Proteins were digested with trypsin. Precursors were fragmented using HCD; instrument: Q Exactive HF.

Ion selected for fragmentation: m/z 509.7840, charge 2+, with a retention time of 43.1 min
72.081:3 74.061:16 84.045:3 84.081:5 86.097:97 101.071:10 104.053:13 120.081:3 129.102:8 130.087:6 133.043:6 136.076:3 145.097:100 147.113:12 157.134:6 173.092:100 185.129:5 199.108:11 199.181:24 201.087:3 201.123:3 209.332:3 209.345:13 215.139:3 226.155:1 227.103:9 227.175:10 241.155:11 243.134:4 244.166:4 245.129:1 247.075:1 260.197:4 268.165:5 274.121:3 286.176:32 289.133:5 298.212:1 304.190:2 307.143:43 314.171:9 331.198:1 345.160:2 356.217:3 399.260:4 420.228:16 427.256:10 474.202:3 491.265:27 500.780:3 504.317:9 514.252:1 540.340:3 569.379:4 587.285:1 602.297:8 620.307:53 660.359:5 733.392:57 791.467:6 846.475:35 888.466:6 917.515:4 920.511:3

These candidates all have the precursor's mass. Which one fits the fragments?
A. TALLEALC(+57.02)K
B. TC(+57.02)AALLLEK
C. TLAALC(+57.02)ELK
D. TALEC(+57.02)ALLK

TALLEALC(+57.02)K, candidate A. b and y ions matched: 11 for A, 2 for B, 6 for C and 7 for D.

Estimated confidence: 99%
Assignments:
74.061  a1
84.045  E-18 immonium
84.081  K-17 immonium
86.097  L/I immonium
129.102  y1-18
130.087  y1-17
133.043  C(cam) immonium
145.097  a2
147.113  y1
157.134  int AL-28
173.092  b2
185.129  int AL
199.181  int LL-28
201.087  int EA
215.139  int LE-28
227.175  int LL
243.134  int LE
268.165  b3-18
274.121  int LC(+57.02)
286.176  b3
289.133  y2-18
298.212  int ALL
307.143  y2
314.171  int LEA
345.160  int ALC(+57.02)
356.217  int LLE
399.260  b4
420.228  y3
427.256  int ALLE
474.202  int EALC(+57.02)
491.265  y4
500.780  prec-18^2
602.297  y5-18
620.307  y5
733.392  y6
846.475  y7
917.515  y8